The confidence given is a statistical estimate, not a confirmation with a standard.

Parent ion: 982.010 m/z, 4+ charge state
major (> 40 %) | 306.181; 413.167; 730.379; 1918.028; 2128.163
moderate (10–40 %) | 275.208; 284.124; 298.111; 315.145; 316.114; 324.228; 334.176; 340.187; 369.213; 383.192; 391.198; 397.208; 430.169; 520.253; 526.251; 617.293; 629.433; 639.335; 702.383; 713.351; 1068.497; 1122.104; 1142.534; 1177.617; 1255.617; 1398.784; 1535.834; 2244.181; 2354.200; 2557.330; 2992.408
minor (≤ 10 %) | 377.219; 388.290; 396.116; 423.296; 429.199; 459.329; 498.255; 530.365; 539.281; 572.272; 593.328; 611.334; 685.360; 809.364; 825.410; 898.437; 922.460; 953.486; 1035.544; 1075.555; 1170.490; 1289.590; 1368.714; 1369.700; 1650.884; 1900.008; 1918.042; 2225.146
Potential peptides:
1) [+57.0215]-YLGPEIPAEDLLWQDPIPAVDHPLIDESDVAALKK, probability 0.75
2) anything else, probability 0.25
Neutral mass: 3924.011 Da
Peak identities:
m/z 275.208: y2
m/z 284.124: int. GPE
m/z 306.181: a2
m/z 315.145: int. WQ
m/z 316.114: int. AED
m/z 324.228: int. PLI
m/z 334.176: b2
m/z 340.187: int. PEI
m/z 383.192: int. PAVD
m/z 388.290: y3
m/z 391.198: b3
m/z 397.208: int. LGPE
m/z 413.167: int. PAED
m/z 429.199: int. AEDL
m/z 430.169: int. WQD
m/z 459.329: y4
m/z 520.253: int. PAVDH
m/z 526.251: int. PAEDL
m/z 530.365: y5
m/z 593.328: int. PIPAVD
m/z 617.293: b5
m/z 629.433: y6
m/z 639.335: int. PAEDLL
m/z 702.383: a6
m/z 730.379: b6
m/z 1075.555: y10
m/z 1122.104: y21++
m/z 1142.534: b10
m/z 1177.617: y22-NH3++
m/z 1255.617: b11
m/z 1368.714: b12
m/z 1398.784: y13
m/z 1535.834: y14
m/z 1650.884: y15
m/z 1900.008: y18-H2O
m/z 1918.028: y18
m/z 2128.163: y20
m/z 2354.200: y22-NH3
m/z 2557.330: y23

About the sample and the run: This one is from Verticillium dahliae JR2. Conditions of this sample: strain: JR2; material: mycelium; medium: potato dextrose medium; time: 5 days growth; extract: GFP-Trap pull-down eluate. Cleaved with trypsin. The instrument was Q Exactive HF. Charge deconvolution was applied to those fragments whose charge was readable.